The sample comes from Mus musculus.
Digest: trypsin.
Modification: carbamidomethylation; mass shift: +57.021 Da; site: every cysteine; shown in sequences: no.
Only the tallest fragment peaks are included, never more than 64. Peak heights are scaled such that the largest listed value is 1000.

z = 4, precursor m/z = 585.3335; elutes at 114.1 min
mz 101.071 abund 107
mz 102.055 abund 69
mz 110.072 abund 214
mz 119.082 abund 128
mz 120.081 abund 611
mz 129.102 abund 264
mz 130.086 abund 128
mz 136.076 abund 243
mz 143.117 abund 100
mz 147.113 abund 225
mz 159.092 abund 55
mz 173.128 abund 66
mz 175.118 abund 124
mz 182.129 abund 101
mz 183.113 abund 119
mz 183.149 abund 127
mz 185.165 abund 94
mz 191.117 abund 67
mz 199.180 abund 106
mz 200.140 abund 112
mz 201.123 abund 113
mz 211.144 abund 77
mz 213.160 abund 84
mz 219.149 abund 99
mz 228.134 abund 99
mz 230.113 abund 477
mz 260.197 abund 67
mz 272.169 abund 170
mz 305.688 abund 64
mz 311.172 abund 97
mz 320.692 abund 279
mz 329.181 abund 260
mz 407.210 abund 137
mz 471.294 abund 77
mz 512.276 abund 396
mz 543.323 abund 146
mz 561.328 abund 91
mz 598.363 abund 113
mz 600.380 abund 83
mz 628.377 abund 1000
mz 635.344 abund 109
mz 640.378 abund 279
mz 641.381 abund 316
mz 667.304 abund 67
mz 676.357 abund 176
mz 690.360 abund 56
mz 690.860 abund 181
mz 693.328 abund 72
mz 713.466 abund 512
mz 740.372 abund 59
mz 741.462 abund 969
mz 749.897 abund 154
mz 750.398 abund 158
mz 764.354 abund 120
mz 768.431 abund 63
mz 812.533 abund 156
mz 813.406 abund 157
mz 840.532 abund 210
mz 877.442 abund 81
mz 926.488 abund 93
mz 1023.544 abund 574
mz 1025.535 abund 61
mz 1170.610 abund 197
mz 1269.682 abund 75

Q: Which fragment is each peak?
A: {"147.113": "y1", "260.197": "y2", "561.328": "y5", "676.357": "y6", "813.406": "y7", "407.210": "y7++", "926.488": "y8", "1023.544": "y9", "512.276": "y9++", "1170.610": "y10", "1269.682": "y11", "635.344": "y11++", "749.897": "y13++", "628.377": "b6", "741.462": "b7", "840.532": "b8", "471.294": "b9++", "129.102": "y1-H2O", "130.086": "y1-NH3", "690.360": "y12-H2O++", "690.860": "y12-NH3++", "305.688": "b6-H2O++", "600.380": "a6", "713.466": "a7", "812.533": "a8", "173.128": "internal VT-CO", "183.113": "internal VT-H2O", "183.149": "internal PL-CO", "185.165": "internal IV-CO", "200.140": "internal QV-CO", "201.123": "internal VT", "211.144": "internal PL", "213.160": "internal IV", "228.134": "internal QV", "230.113": "internal TQ", "311.172": "internal VTQ-H2O", "329.181": "internal VTQ", "101.071": "imm(Q)", "102.055": "imm(E)", "110.072": "imm(H)", "120.081": "imm(F)", "750.398": "y13++ isotope"}

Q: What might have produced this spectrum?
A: RLLTSGIVTQVFPLHDTEALK (0.99)

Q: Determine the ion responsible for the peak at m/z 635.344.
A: That peak, m/z 635.344, is y11++: the last 11 residues (VFPLHDTEALK), charge 2+.